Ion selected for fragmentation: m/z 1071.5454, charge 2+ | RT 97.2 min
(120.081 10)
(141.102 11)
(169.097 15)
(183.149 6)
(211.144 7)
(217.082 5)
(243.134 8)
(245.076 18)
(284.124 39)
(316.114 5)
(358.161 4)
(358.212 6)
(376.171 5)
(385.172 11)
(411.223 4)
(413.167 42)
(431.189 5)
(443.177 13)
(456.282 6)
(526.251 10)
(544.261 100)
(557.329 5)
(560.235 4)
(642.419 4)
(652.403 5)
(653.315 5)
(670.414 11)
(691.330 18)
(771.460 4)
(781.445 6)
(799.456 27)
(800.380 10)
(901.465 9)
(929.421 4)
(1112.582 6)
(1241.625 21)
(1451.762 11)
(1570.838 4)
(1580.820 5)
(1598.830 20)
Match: KLDVTIEPSEEPLFPADEL (confidence 99%)
Formula: C97H152N20O34; Theoretical neutral mass: 2141.0780 Da; From protein: Methylcrotonoyl-CoA carboxylase beta chain, mitochondrial (MCCC2, Q9HCC0); Observed mass: 2141.076 Da; Peptide ends: one end was not made by the enzyme; Order taken from the database: K1-V4, P8-E10, P12-L13, P15-A16, D17-L19
Peaks accounted for: y5 = 544.26; int(PADE) = 413.17; int(PAD) = 284.12; b7 = 799.46; b11 = 1241.63; b14 = 1598.83; y6 = 691.33; int(DE) = 245.08; int(PA) = 169.10; int(EPSE) = 443.18; b13 = 1451.76; b6 = 670.41; int(PA-CO) = 141.10; Imm-F = 120.08; y5-H2O = 526.25; y8 = 901.47; y2-H2O = 243.13; int(PL) = 211.14; int(PL-CO) = 183.15; int(PLF) = 358.21; b4 = 456.28; b10 = 1112.58; b7-H2O = 781.45; y3 = 376.17; int(ADE) = 316.11; int(FPAD) = 431.19; int(SE) = 217.08; b14-H2O = 1580.82; b6-H2O = 652.40; b5 = 557.33; int(PSEEPL) = 653.32; a7 = 771.46; a14 = 1570.84; y3-H2O = 358.16; a6 = 642.42

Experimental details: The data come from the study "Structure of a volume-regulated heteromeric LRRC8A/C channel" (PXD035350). Organisms in this study: Homo sapiens and Mus musculus. The protease here was trypsin. The instrument was Orbitrap Exploris 480.